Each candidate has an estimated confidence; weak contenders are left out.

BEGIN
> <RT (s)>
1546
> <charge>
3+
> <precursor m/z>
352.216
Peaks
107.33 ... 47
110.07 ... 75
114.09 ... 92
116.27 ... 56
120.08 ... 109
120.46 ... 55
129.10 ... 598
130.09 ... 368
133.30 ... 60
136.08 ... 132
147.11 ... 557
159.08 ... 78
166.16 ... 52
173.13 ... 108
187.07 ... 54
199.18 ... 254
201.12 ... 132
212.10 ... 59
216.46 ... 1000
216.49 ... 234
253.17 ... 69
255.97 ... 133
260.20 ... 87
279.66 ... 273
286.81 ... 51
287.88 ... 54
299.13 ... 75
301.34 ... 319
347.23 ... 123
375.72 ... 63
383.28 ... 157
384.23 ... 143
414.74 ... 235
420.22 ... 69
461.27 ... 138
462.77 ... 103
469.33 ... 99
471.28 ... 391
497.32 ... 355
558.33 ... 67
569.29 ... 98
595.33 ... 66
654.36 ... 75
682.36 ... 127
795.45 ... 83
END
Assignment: LIRNPNSLK [99%]
PTMs: none
Matched intensity: 57%
Bonds covered: 8 of 8
Neutral mass: 1053.626 Da
Order not shown by the fragments: none
Annotated peaks:
147.11,y1
260.20,y2
347.23,y3
461.27,y4
558.33,y5
279.66,y5 2+
414.74,y7 2+
471.28,y8 2+
383.28,b3
497.32,b4
795.45,b7
129.10,y1-H2O
130.09,y1-NH3
654.36,y6-H2O
462.77,y8-NH3 2+
199.18,a2
469.33,a4
173.13,SL-CO internal
201.12,SL internal
212.10,NP internal
299.13,PNS internal

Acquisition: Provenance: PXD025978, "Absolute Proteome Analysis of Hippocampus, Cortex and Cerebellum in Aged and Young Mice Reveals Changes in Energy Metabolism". The origin of the sample is Mus musculus. Sample conditions: strain: C57BL/10J; extract: SDS lysate, MED FASP LysC and trypsin digest. Proteolytic enzyme: trypsin. The fragmentation method was HCD, and the measurements were made on Q Exactive HF.